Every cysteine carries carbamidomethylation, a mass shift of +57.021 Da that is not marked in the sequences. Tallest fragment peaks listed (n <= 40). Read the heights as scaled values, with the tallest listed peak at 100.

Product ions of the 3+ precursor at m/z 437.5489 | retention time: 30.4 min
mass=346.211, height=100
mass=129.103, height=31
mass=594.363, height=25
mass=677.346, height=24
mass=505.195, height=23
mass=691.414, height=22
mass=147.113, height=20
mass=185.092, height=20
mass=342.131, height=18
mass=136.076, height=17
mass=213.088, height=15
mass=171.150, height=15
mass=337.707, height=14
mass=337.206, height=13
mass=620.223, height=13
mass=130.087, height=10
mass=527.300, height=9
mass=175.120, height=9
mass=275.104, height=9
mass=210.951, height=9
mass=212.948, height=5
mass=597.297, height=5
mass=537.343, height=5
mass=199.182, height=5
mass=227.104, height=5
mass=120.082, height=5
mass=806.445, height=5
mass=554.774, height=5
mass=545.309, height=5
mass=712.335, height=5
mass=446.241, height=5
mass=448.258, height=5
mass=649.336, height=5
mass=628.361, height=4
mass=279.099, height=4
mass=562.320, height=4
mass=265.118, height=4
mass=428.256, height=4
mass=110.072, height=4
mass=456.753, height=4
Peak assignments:
147.113: y(1) +K
537.343: y(4) +YKV
594.363: y(5) +G
691.414: y(6) +P
346.211: y(6)(2+)
806.445: y(7) +D
213.088: b(2) +DP
342.131: b(3) +E
505.195: b(4) +Y
620.223: b(5) +D
129.103: y(1)-H2O
130.087: y(1)-NH3
185.092: a(2)
227.104: PE internal
279.099: YD internal
446.241: PGYK internal
448.258: GYKV internal
545.309: PGYKV internal
136.076: imm(Y)
Possible peptides:
1) DPEYDPGYKVK [firm]
Modified residues: none; Monoisotopic mass: 1309.6190 Da; Mass error: +4.4 ppm; Explained intensity: 68%; Bonds covered: 7 of 10; Species: Homo sapiens; Observed mass: 1309.625 Da

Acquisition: Sample organism: Homo sapiens. Peptides were fragmented with HCD.